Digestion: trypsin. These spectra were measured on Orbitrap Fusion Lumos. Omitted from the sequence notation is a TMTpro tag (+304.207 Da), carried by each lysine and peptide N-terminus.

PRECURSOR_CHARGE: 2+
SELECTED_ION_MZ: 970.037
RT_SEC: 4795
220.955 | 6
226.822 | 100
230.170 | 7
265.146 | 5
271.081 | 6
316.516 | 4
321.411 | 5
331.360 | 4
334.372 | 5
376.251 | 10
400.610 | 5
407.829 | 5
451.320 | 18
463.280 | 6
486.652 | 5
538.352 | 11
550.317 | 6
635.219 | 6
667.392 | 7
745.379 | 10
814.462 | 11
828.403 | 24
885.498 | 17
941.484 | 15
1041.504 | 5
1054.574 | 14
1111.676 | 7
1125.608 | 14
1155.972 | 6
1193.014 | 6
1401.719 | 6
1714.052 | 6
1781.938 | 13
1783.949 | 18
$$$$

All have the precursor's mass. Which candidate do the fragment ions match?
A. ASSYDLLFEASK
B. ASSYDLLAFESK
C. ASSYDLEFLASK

ASSYDLLAFESK (B).

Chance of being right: 99%
What each peak is: 376.251 [b1], 451.320 [y1], 463.280 [b2], 538.352 [y2], 550.317 [b3], 667.392 [y3], 814.462 [y4], 828.403 [b5], 885.498 [y5], 941.484 [b6], 1054.574 [b7], 1111.676 [y7], 1125.608 [b8], 1401.719 [b10]